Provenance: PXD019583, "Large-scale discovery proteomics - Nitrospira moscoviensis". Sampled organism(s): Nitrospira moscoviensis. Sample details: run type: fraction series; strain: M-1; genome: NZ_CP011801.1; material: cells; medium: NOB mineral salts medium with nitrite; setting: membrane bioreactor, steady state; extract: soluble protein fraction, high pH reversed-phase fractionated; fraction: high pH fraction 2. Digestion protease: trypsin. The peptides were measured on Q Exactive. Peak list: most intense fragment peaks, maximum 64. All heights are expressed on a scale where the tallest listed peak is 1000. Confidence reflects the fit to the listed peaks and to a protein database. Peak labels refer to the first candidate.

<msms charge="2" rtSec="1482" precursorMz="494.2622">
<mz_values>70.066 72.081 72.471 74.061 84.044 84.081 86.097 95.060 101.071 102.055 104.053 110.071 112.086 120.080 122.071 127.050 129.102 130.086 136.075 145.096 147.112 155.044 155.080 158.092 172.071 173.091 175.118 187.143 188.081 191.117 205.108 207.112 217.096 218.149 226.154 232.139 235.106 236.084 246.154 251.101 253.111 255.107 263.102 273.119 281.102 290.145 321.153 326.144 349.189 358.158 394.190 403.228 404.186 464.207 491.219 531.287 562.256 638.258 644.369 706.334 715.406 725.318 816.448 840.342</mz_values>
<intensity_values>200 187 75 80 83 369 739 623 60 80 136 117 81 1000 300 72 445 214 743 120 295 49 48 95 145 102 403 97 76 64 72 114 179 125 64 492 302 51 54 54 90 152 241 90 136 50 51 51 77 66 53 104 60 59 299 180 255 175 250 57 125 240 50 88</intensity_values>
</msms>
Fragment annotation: 175.118 = y1 +R, 290.145 = y2 +D, 403.228 = y3 +L, 531.287 = y4 +Q, 644.369 = y5 +L, 715.406 = y6 +A, 816.448 = y7 +T, 172.071 = b2 +GN, 273.119 = b3 +T, 158.092 = y1-NH3, 155.044 = b2-NH3, 255.107 = b3-H2O, 326.144 = b4-H2O, 74.061 = imm T, 84.044 = imm Q-NH3, 86.097 = imm L/I, 101.071 = imm Q, 112.086 = imm R-NH3
ID: GNTALQLDR, 99%
Mods: none
Chemical formula: C40H70N14O15
Theoretical neutral mass: 986.5145 Da
Precursor mass error: -4.7 ppm
Protein match: HTH luxR-type domain-containing protein (NITMOv2_0968, A0A0K2G8Z9)
Position in protein: 6-14
Taxon: Nitrospira moscoviensis
Precursor neutral mass: 986.510 Da